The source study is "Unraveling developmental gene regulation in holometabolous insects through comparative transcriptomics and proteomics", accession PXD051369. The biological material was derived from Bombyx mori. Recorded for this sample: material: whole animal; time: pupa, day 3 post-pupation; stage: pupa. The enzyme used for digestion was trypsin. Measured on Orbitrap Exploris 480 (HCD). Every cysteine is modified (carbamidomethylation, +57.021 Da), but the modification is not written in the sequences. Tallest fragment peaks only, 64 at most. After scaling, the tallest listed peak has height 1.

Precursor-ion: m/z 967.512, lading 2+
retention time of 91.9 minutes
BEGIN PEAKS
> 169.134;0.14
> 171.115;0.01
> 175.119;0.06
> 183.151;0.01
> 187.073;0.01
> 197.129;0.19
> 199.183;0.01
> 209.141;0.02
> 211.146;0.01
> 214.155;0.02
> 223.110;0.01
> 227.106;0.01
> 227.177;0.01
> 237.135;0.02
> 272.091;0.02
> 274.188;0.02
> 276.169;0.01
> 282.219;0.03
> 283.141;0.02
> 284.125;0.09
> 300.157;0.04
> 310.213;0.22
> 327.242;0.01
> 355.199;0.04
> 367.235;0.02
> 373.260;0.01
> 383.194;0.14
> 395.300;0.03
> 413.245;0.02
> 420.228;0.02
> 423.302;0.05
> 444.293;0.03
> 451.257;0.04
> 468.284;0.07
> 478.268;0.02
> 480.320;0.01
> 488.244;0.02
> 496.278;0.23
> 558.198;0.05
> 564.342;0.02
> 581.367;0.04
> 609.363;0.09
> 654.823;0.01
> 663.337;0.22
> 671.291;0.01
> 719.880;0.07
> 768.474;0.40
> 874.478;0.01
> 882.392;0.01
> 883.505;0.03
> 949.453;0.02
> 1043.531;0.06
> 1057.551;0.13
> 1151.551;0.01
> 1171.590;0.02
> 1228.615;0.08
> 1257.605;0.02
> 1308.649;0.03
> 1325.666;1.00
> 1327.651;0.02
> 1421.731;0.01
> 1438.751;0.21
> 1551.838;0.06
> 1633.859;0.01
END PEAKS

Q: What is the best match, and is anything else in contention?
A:
1. GEPVILPGQCDPNIAVVR: 0.99

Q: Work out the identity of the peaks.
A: y(1) = 175.119; y(2) = 274.188; y(3) = 373.260; y(4) = 444.293; y(7) = 768.474; y(8) = 883.505; y(9) = 1043.531; y(10) = 1171.590; y(11) = 1228.615; y(12) = 1325.666; y(12)++ = 663.337; y(13) = 1438.751; y(13)++ = 719.880; y(14) = 1551.838; y(16)++ = 874.478; b(2) = 187.073; b(3) = 284.125; b(4) = 383.194; b(5) = 496.278; b(6) = 609.363; y(12)-NH3 = 1308.649; y(12)-NH3++ = 654.823; y(13)-NH3 = 1421.731; b(5)-H2O = 478.268; a(4) = 355.199; a(5) = 468.284; a(6) = 581.367; PV-CO internal = 169.134; AV internal = 171.115; LP-CO internal = 183.151; PV internal = 197.129; IL-CO internal = 199.183; LP internal = 211.146; EP internal = 227.106; IL internal = 227.177; PGQ internal = 283.141; PVI internal = 310.213; PGQCD internal = 558.198